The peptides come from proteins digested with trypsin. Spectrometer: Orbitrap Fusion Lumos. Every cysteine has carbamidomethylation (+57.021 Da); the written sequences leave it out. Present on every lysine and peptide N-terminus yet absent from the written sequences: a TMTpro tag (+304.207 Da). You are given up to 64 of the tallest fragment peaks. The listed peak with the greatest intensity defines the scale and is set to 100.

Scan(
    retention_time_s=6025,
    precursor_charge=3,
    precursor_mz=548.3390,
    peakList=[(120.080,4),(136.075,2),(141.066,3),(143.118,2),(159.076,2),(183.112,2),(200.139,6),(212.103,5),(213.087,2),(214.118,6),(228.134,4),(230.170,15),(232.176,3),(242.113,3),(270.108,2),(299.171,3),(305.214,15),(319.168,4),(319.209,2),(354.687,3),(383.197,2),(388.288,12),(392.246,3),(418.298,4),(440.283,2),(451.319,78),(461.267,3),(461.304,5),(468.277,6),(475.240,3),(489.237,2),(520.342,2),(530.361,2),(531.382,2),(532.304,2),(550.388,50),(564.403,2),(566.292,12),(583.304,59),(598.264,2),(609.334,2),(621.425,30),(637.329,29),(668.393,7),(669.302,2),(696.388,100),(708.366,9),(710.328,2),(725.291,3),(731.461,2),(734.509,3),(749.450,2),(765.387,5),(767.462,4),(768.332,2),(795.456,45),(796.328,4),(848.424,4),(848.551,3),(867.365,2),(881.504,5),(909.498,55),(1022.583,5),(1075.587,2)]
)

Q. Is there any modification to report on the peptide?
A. No modification to report.

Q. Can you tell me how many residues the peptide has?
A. Peptide length = 9 residues.

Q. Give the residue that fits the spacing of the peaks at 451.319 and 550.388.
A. The spacing of 99.069 matches valine (V), whose residue mass is 99.068.

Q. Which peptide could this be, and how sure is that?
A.
1) YDLVNLAVK	99%

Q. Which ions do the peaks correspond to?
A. b3 (696.388) | y1 (451.319) | b2 (583.304) | b5 (909.498) | y2 (550.388) | b4 (795.456) | y3 (621.425) | cleaved tag (305.214) | a3 (668.393) | b1 (468.277) | internal-NL-CO (200.139) | internal-VN (214.118) | b6 (1022.583) | a5 (881.504) | internal-NL (228.134) | a4 (767.462) | y4 (734.509) | internal-NLA (299.171) | y5 (848.551) | imm(Y) (136.075) | a1 (440.283)

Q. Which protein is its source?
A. Metalloreductase STEAP3 (Steap3, Q8CI59), residues 331 to 339 (other genes whose proteins hold it: 1).

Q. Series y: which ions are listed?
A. y1, y2, y3, y4 and y5.

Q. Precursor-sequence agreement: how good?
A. A theoretical m/z of 548.3390 puts the error at +0.1 ppm.

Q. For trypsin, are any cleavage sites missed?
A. Zero missed sites.